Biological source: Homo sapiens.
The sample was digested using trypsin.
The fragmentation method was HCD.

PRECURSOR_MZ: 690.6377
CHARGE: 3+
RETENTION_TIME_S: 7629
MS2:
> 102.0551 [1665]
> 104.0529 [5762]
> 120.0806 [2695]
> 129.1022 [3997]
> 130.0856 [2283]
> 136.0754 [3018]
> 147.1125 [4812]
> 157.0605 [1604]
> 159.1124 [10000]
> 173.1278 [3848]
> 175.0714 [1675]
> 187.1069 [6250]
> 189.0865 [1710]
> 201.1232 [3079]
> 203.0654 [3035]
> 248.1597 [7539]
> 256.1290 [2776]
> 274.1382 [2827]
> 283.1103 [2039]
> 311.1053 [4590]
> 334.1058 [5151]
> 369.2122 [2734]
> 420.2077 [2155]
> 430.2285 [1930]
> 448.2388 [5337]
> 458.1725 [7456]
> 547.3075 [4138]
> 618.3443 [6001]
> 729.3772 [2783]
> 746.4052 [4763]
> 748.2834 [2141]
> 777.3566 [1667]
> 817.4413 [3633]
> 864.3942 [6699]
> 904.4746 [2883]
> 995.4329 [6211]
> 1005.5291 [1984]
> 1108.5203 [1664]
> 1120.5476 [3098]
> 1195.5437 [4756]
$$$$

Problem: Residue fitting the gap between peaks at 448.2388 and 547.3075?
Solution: The spacing of 99.0687 matches valine (V), whose residue mass is 99.0684.

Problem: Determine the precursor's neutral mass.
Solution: 2068.891 Da, obtained as 3 × (m/z − 1.00728).

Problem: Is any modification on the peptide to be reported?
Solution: No modification to report.

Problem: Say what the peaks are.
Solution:
y1 +K	147.11
y2 +T	248.16
y4 +AE	448.24
y5 +V	547.31
y6 +A	618.34
y7 +Q	746.41
y8 +A	817.44
y9 +S	904.47
y11 +DT	1120.55
b2 +SD	203.07
b3 +M	334.11
y1-H2O	129.10
y1-NH3	130.09
y4-H2O	430.23
y7-NH3	729.38
a2	175.07
int(TS)	189.09
Imm-E	102.06
Imm-M	104.05

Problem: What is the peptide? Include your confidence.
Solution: SDMMEENIDTSAQAVAETK
Reliability: high
Runners-up: none in contention

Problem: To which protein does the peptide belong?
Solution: High mobility group nucleosome-binding domain-containing protein 5 (HMGN5, P82970), residues 49 to 67.

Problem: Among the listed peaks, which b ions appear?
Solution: b2 and b3.

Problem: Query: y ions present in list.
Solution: y1, y2, y4, y5, y6, y7, y8, y9 and y11.

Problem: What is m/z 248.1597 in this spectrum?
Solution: Identity of m/z 248.1597: y2 - the last 2 residues (TK), charge 1+.